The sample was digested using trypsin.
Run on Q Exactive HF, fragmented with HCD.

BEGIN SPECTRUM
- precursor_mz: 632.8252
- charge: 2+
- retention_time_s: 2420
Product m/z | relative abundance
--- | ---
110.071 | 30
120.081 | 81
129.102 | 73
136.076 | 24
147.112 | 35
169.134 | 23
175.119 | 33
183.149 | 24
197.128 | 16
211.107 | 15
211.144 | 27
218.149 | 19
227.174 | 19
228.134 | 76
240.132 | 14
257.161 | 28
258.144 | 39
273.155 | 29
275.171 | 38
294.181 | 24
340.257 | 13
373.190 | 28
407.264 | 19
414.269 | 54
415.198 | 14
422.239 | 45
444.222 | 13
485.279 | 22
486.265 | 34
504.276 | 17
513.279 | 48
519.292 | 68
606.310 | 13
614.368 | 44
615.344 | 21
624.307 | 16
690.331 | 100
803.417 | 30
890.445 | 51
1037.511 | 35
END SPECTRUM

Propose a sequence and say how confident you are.
#1 LNFSIGYTGHR - 0.99

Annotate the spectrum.
imm(H) (110.07) | imm(F) (120.08) | imm(Y) (136.08) | y1 (175.12) | b2-NH3 (211.11) | b2 (228.13) | int SIG-H2O (240.13) | int SIG (258.14) | b4-H2O (444.22) | precursor-NH3++ (624.31) | y6 (690.33) | y7 (803.42) | y8 (890.45) | y9 (1037.51)

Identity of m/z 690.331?
Peak m/z 690.331 -> y6: the last 6 residues (GYTGHR), charge 1+.

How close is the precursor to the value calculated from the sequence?
From the calculated m/z, 632.8253, an error of -0.1 ppm follows.

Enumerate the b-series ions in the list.
b2.